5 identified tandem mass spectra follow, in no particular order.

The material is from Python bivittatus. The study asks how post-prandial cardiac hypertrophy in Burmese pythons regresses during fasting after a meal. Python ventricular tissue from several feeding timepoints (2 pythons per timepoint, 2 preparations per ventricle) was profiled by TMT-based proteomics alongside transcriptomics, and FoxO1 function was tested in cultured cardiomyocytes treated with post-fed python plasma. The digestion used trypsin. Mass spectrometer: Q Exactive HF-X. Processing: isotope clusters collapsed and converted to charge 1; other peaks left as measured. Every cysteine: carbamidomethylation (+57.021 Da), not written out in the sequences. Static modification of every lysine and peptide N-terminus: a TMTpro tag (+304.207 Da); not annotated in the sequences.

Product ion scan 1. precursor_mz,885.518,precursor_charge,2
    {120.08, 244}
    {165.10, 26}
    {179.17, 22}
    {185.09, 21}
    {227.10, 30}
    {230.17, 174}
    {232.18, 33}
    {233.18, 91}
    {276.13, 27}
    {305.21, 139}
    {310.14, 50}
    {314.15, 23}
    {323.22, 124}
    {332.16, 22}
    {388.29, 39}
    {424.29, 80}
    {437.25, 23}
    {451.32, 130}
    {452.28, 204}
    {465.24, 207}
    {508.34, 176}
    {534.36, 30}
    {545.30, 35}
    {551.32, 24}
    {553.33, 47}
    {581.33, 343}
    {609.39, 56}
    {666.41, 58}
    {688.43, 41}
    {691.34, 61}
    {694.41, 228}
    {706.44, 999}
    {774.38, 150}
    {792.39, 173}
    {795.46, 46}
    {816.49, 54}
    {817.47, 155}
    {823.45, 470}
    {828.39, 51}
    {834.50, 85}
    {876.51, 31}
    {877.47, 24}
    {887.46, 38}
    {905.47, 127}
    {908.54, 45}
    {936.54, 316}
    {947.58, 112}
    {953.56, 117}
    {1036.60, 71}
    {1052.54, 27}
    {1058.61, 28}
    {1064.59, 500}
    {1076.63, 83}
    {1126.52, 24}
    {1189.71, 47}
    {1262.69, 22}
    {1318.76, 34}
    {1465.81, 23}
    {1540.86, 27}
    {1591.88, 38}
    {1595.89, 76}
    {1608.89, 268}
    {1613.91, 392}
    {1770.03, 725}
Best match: FEIELQPTGK, probability 99%
Calculated mass: 1769.0220 Da
Share of listed intensity explained: 68%
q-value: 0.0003
Source protein: Apolipoprotein B-100 (APOB, A0A9F3QUS3)
Protein's organism: Python bivittatus
Order not fixed by the main ion series: none
Fragment ions:
    {120.08, 244} (F immonium)
    {165.10, 26} (none)
    {179.17, 22} (none)
    {185.09, 21} (none)
    {227.10, 30} (none)
    {230.17, 174} (none)
    {232.18, 33} (none)
    {233.18, 91} (none)
    {276.13, 27} (none)
    {305.21, 139} (tag ion)
    {310.14, 50} (none)
    {314.15, 23} (none)
    {323.22, 124} (none)
    {332.16, 22} (none)
    {388.29, 39} (none)
    {424.29, 80} (a1)
    {437.25, 23} (none)
    {451.32, 130} (y1)
    {452.28, 204} (b1)
    {465.24, 207} (none)
    {508.34, 176} (y2)
    {534.36, 30} (none)
    {545.30, 35} (none)
    {551.32, 24} (none)
    {553.33, 47} (a2)
    {581.33, 343} (b2)
    {609.39, 56} (y3)
    {666.41, 58} (a3)
    {688.43, 41} (y4-H2O)
    {691.34, 61} (none)
    {694.41, 228} (b3)
    {706.44, 999} (y4)
    {774.38, 150} (none)
    {792.39, 173} (none)
    {795.46, 46} (a4)
    {816.49, 54} (y5-H2O)
    {817.47, 155} (y5-NH3)
    {823.45, 470} (b4)
    {828.39, 51} (none)
    {834.50, 85} (y5)
    {876.51, 31} (p-H2O++)
    {877.47, 24} (none)
    {887.46, 38} (none)
    {905.47, 127} (none)
    {908.54, 45} (a5)
    {936.54, 316} (b5)
    {947.58, 112} (y6)
    {953.56, 117} (none)
    {1036.60, 71} (a6)
    {1052.54, 27} (none)
    {1058.61, 28} (y7-H2O)
    {1064.59, 500} (b6)
    {1076.63, 83} (y7)
    {1126.52, 24} (none)
    {1189.71, 47} (y8)
    {1262.69, 22} (b8)
    {1318.76, 34} (y9)
    {1465.81, 23} (none)
    {1540.86, 27} (none)
    {1591.88, 38} (none)
    {1595.89, 76} (none)
    {1608.89, 268} (none)
    {1613.91, 392} (none)
    {1770.03, 725} (p)

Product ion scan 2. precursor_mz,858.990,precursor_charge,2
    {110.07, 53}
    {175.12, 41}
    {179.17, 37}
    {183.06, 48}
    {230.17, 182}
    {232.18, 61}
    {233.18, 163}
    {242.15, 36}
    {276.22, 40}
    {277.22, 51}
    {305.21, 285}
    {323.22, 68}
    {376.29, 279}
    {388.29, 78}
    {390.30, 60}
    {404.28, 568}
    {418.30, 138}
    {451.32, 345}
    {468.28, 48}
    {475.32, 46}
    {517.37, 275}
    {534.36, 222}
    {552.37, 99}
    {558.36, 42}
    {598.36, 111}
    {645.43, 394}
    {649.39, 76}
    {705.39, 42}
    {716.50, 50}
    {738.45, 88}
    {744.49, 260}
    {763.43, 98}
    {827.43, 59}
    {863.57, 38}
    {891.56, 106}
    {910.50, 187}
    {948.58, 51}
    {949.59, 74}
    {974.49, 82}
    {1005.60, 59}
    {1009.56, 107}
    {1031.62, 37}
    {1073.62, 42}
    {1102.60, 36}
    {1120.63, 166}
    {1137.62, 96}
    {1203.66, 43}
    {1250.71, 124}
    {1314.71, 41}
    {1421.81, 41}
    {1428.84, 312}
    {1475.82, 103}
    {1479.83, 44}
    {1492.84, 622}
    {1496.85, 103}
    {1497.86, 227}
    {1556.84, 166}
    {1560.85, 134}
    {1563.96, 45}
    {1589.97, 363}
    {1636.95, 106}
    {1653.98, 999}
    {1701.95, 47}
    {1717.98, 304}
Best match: LGM(ox)M(ox)PLWTK, probability 90%
Calculated mass: 1715.9600 Da
Share of listed intensity explained: 16%
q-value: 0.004
Source protein: Large ribosomal subunit protein uL3m (MRPL3, A0A9F2W9Q0)
Protein's organism: Python bivittatus
Order not fixed by the main ion series: P5-L6
Fragment ions:
    {110.07, 53} (none)
    {175.12, 41} (none)
    {179.17, 37} (none)
    {183.06, 48} (none)
    {230.17, 182} (none)
    {232.18, 61} (none)
    {233.18, 163} (none)
    {242.15, 36} (none)
    {276.22, 40} (none)
    {277.22, 51} (none)
    {305.21, 285} (tag ion)
    {323.22, 68} (none)
    {376.29, 279} (none)
    {388.29, 78} (none)
    {390.30, 60} (a1)
    {404.28, 568} (none)
    {418.30, 138} (b1)
    {451.32, 345} (y1)
    {468.28, 48} (none)
    {475.32, 46} (b2)
    {517.37, 275} (none)
    {534.36, 222} (y2-H2O)
    {552.37, 99} (y2)
    {558.36, 42} (b3-CH4SO)
    {598.36, 111} (none)
    {645.43, 394} (none)
    {649.39, 76} (none)
    {705.39, 42} (b4-CH4SO)
    {716.50, 50} (none)
    {738.45, 88} (y3)
    {744.49, 260} (none)
    {763.43, 98} (none)
    {827.43, 59} (none)
    {863.57, 38} (none)
    {891.56, 106} (none)
    {910.50, 187} (none)
    {948.58, 51} (y5)
    {949.59, 74} (none)
    {974.49, 82} (none)
    {1005.60, 59} (none)
    {1009.56, 107} (none)
    {1031.62, 37} (y6-CH4SO)
    {1073.62, 42} (none)
    {1102.60, 36} (none)
    {1120.63, 166} (none)
    {1137.62, 96} (none)
    {1203.66, 43} (none)
    {1250.71, 124} (none)
    {1314.71, 41} (none)
    {1421.81, 41} (none)
    {1428.84, 312} (none)
    {1475.82, 103} (none)
    {1479.83, 44} (none)
    {1492.84, 622} (none)
    {1496.85, 103} (none)
    {1497.86, 227} (none)
    {1556.84, 166} (none)
    {1560.85, 134} (none)
    {1563.96, 45} (none)
    {1589.97, 363} (none)
    {1636.95, 106} (none)
    {1653.98, 999} (none)
    {1701.95, 47} (none)
    {1717.98, 304} (none)

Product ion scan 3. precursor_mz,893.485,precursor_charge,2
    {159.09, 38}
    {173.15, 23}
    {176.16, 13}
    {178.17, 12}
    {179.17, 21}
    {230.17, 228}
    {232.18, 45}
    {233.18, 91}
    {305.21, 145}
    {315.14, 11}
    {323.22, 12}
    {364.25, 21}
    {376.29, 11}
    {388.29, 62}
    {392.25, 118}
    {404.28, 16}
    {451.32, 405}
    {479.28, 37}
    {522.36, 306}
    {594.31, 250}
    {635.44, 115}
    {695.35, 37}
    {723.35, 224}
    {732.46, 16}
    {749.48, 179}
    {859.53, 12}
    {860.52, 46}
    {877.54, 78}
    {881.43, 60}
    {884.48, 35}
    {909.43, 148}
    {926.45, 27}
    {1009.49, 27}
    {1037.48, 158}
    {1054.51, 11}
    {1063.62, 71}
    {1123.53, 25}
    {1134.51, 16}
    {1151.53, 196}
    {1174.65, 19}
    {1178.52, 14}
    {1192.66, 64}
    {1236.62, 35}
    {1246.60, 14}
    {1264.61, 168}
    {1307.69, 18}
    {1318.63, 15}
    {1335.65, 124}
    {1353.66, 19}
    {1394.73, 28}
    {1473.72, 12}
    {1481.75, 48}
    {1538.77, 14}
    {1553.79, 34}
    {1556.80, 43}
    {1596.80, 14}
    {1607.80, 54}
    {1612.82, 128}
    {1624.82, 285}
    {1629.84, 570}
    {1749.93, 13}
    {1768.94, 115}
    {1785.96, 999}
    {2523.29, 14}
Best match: SSDEWQNLAK, probability 99%
Calculated mass: 1784.9554 Da
Share of listed intensity explained: 68%
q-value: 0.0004
Source protein: AMP deaminase (AMPD3, A0A9F5J1R5)
Protein's organism: Python bivittatus
Order not fixed by the main ion series: none
Fragment ions:
    {159.09, 38} (W immonium)
    {173.15, 23} (none)
    {176.16, 13} (none)
    {178.17, 12} (none)
    {179.17, 21} (none)
    {230.17, 228} (none)
    {232.18, 45} (none)
    {233.18, 91} (none)
    {305.21, 145} (tag ion)
    {315.14, 11} (int. WQ)
    {323.22, 12} (none)
    {364.25, 21} (a1)
    {376.29, 11} (none)
    {388.29, 62} (none)
    {392.25, 118} (b1)
    {404.28, 16} (none)
    {451.32, 405} (y1)
    {479.28, 37} (b2)
    {522.36, 306} (y2)
    {594.31, 250} (b3)
    {635.44, 115} (y3)
    {695.35, 37} (a4)
    {723.35, 224} (b4)
    {732.46, 16} (y4-NH3)
    {749.48, 179} (y4)
    {859.53, 12} (none)
    {860.52, 46} (y5-NH3)
    {877.54, 78} (y5)
    {881.43, 60} (a5)
    {884.48, 35} (p-H2O++)
    {909.43, 148} (b5)
    {926.45, 27} (none)
    {1009.49, 27} (a6)
    {1037.48, 158} (b6)
    {1054.51, 11} (none)
    {1063.62, 71} (y6)
    {1123.53, 25} (a7)
    {1134.51, 16} (none)
    {1151.53, 196} (b7)
    {1174.65, 19} (y7-H2O)
    {1178.52, 14} (none)
    {1192.66, 64} (y7)
    {1236.62, 35} (a8)
    {1246.60, 14} (b8-H2O)
    {1264.61, 168} (b8)
    {1307.69, 18} (y8)
    {1318.63, 15} (b9-NH3)
    {1335.65, 124} (b9)
    {1353.66, 19} (none)
    {1394.73, 28} (y9)
    {1473.72, 12} (none)
    {1481.75, 48} (none)
    {1538.77, 14} (none)
    {1553.79, 34} (none)
    {1556.80, 43} (none)
    {1596.80, 14} (none)
    {1607.80, 54} (none)
    {1612.82, 128} (none)
    {1624.82, 285} (none)
    {1629.84, 570} (none)
    {1749.93, 13} (none)
    {1768.94, 115} (none)
    {1785.96, 999} (p)
    {2523.29, 14} (none)

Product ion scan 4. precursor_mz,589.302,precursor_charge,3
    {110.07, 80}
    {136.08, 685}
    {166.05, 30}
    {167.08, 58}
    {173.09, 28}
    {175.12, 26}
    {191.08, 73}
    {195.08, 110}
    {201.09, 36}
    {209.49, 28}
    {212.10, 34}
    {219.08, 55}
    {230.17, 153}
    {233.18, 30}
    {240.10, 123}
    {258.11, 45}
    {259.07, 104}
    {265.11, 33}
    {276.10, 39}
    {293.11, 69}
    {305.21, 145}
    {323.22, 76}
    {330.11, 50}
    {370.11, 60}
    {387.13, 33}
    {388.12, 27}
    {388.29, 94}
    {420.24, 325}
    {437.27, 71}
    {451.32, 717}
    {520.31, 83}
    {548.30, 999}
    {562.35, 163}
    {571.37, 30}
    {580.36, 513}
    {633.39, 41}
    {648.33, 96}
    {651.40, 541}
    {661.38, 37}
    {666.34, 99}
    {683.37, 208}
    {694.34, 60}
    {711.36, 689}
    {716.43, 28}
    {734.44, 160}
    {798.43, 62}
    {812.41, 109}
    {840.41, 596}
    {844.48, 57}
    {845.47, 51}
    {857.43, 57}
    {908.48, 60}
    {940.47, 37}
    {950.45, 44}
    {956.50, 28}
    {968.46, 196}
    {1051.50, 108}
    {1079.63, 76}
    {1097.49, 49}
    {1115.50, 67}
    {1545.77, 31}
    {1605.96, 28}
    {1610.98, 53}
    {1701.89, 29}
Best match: DQYEQM(ox)AEK, probability 99%
Calculated mass: 1764.8849 Da
Share of listed intensity explained: 80%
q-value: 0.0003
Source protein: Keratin, type I cytoskeletal 16 (KRT16, P08779)
Protein's organism: Homo sapiens
Order not fixed by the main ion series: none
Fragment ions:
    {110.07, 80} (none)
    {136.08, 685} (Y immonium)
    {166.05, 30} (none)
    {167.08, 58} (none)
    {173.09, 28} (int. AE-CO)
    {175.12, 26} (none)
    {191.08, 73} (int. M(ox)A-CO)
    {195.08, 110} (none)
    {201.09, 36} (int. AE)
    {209.49, 28} (none)
    {212.10, 34} (none)
    {219.08, 55} (int. M(ox)A)
    {230.17, 153} (none)
    {233.18, 30} (none)
    {240.10, 123} (int. EQ-H2O)
    {258.11, 45} (int. EQ)
    {259.07, 104} (none)
    {265.11, 33} (none)
    {276.10, 39} (int. QM(ox))
    {293.11, 69} (int. YE)
    {305.21, 145} (tag ion)
    {323.22, 76} (none)
    {330.11, 50} (none)
    {370.11, 60} (none)
    {387.13, 33} (none)
    {388.12, 27} (none)
    {388.29, 94} (none)
    {420.24, 325} (b1)
    {437.27, 71} (none)
    {451.32, 717} (y1)
    {520.31, 83} (a2)
    {548.30, 999} (b2)
    {562.35, 163} (y2-H2O)
    {571.37, 30} (none)
    {580.36, 513} (y2)
    {633.39, 41} (y3-H2O)
    {648.33, 96} (none)
    {651.40, 541} (y3)
    {661.38, 37} (none)
    {666.34, 99} (none)
    {683.37, 208} (a3)
    {694.34, 60} (b3-NH3)
    {711.36, 689} (b3)
    {716.43, 28} (none)
    {734.44, 160} (y4-CH4SO)
    {798.43, 62} (y4)
    {812.41, 109} (a4)
    {840.41, 596} (b4)
    {844.48, 57} (none)
    {845.47, 51} (none)
    {857.43, 57} (none)
    {908.48, 60} (y5-H2O)
    {940.47, 37} (a5)
    {950.45, 44} (b5-H2O)
    {956.50, 28} (none)
    {968.46, 196} (b5)
    {1051.50, 108} (b6-CH4SO)
    {1079.63, 76} (none)
    {1097.49, 49} (b6-H2O)
    {1115.50, 67} (b6)
    {1545.77, 31} (none)
    {1605.96, 28} (none)
    {1610.98, 53} (none)
    {1701.89, 29} (none)

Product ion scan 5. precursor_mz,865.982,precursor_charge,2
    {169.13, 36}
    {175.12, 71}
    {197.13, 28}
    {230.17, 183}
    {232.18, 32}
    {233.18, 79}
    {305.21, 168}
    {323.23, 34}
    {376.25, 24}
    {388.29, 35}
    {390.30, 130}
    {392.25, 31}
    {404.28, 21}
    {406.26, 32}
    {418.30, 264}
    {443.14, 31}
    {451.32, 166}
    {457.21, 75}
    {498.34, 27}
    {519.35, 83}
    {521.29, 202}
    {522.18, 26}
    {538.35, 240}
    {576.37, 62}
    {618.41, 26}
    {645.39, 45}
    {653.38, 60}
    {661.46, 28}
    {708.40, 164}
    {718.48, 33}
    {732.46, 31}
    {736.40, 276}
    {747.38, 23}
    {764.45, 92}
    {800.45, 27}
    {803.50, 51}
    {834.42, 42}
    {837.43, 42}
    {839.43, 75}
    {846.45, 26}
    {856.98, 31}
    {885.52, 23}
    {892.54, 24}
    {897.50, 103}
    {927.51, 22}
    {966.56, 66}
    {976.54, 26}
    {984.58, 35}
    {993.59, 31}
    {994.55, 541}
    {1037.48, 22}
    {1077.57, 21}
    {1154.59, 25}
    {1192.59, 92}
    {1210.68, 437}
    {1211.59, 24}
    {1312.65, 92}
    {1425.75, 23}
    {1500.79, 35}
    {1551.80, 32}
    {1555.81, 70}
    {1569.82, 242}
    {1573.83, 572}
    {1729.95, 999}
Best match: ITGCPPFDSK picked at isotope +1, probability 90%
Calculated mass: 1728.9366 Da
Share of listed intensity explained: 54%
Order not fixed by the main ion series: none
Fragment ions:
    {169.13, 36} (none)
    {175.12, 71} (none)
    {197.13, 28} (none)
    {230.17, 183} (none)
    {232.18, 32} (none)
    {233.18, 79} (none)
    {305.21, 168} (tag ion)
    {323.23, 34} (none)
    {376.25, 24} (none)
    {388.29, 35} (none)
    {390.30, 130} (a1)
    {392.25, 31} (none)
    {404.28, 21} (none)
    {406.26, 32} (none)
    {418.30, 264} (b1)
    {443.14, 31} (none)
    {451.32, 166} (y1)
    {457.21, 75} (int. PPFD)
    {498.34, 27} (none)
    {519.35, 83} (b2)
    {521.29, 202} (none)
    {522.18, 26} (none)
    {538.35, 240} (y2)
    {576.37, 62} (b3)
    {618.41, 26} (none)
    {645.39, 45} (none)
    {653.38, 60} (y3)
    {661.46, 28} (none)
    {708.40, 164} (a4)
    {718.48, 33} (none)
    {732.46, 31} (none)
    {736.40, 276} (b4)
    {747.38, 23} (none)
    {764.45, 92} (none)
    {800.45, 27} (y4)
    {803.50, 51} (none)
    {834.42, 42} (none)
    {837.43, 42} (none)
    {839.43, 75} (none)
    {846.45, 26} (none)
    {856.98, 31} (none)
    {885.52, 23} (none)
    {892.54, 24} (none)
    {897.50, 103} (y5)
    {927.51, 22} (none)
    {966.56, 66} (none)
    {976.54, 26} (y6-H2O)
    {984.58, 35} (none)
    {993.59, 31} (none)
    {994.55, 541} (y6)
    {1037.48, 22} (none)
    {1077.57, 21} (b7)
    {1154.59, 25} (y7)
    {1192.59, 92} (b8)
    {1210.68, 437} (none)
    {1211.59, 24} (none)
    {1312.65, 92} (y9)
    {1425.75, 23} (none)
    {1500.79, 35} (none)
    {1551.80, 32} (none)
    {1555.81, 70} (none)
    {1569.82, 242} (none)
    {1573.83, 572} (none)
    {1729.95, 999} (p)
Probable co-eluting peptide: TDPEVVSSNPILR (2+, m/z 865.98): 175.12: y1; 498.34: y4; 521.29: b2; 747.38: b4; 846.45: b5; 885.52: y8; 984.58: y9; 1210.68: y11